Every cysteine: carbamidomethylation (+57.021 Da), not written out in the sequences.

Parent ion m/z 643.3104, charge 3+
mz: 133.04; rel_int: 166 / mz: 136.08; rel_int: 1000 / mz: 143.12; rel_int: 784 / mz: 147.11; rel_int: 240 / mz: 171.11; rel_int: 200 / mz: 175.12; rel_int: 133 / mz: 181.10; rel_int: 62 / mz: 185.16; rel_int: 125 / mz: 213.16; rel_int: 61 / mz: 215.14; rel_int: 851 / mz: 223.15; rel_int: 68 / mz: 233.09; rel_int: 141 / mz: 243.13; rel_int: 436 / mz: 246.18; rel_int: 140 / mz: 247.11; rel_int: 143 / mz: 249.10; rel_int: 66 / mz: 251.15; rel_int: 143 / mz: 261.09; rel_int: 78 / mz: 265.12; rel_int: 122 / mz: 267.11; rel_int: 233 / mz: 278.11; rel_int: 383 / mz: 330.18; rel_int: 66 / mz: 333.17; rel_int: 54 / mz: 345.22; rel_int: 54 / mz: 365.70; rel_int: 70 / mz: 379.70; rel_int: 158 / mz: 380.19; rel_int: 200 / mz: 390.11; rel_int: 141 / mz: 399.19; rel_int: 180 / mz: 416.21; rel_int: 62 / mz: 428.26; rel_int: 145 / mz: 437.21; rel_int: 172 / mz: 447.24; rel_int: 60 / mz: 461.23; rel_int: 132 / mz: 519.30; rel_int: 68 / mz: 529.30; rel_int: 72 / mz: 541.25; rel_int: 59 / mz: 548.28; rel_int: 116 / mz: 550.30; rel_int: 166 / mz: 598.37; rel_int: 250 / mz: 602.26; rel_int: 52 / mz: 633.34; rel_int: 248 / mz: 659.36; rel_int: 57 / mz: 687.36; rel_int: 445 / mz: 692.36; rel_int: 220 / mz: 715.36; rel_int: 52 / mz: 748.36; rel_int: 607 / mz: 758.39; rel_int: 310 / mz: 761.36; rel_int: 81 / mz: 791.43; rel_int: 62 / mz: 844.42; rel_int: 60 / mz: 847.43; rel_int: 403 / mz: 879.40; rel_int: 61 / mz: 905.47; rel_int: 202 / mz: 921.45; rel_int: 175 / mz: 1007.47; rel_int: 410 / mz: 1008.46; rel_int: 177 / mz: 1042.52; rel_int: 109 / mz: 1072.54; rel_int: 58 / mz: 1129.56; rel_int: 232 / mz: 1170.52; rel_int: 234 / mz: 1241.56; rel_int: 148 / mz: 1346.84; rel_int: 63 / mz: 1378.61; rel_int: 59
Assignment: GIEHIHAYCVDNCLVK, 0.99
Modified residues: only the fixed ones
Formula: C83H130N24O25S2
Calculated mass: 1926.9080 Da
Precursor error: +0.7 ppm
Explained intensity: 71%
Bonds covered: 12 of 15
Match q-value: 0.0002
Observed mass: 1926.909 Da
Fragment annotation:
ion	m/z
imm Y	136.08
internal IE-28	215.14
a2	143.12
y6	748.36
b6	687.36
internal IE	243.13
y8	1007.47
y7	847.43
b7	758.39
y5	633.34
y1	147.11
y9	1170.52
internal EH	267.11
b2	171.11
internal IEH	380.19
b8	921.45
b4	437.21
imm C(cam)	133.04
b5	550.30
b7(2+)	379.70
y10	1241.56
internal HI	251.15
internal DNC	390.11
y2	246.18
b8(2+)	461.23
internal LV-28	185.16
y4	519.30
internal HI-28	223.15
internal EH-18	249.10
y14(2+)	879.40
internal LV	213.16
y11	1378.61
b9(2+)	541.25
a6	659.36

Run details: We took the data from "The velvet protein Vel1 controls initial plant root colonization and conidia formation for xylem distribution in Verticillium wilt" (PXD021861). In terms of species, the sample is from Verticillium dahliae JR2. Recorded for this sample: strain: JR2; material: mycelium; medium: potato dextrose medium; time: 72 h growth; extract: GFP-Trap affinity pull-down. Protease: trypsin. Recorded on Q Exactive HF. These are deconvoluted peaks, so an ion of higher charge, the precursor included, can appear at its 1+ m/z.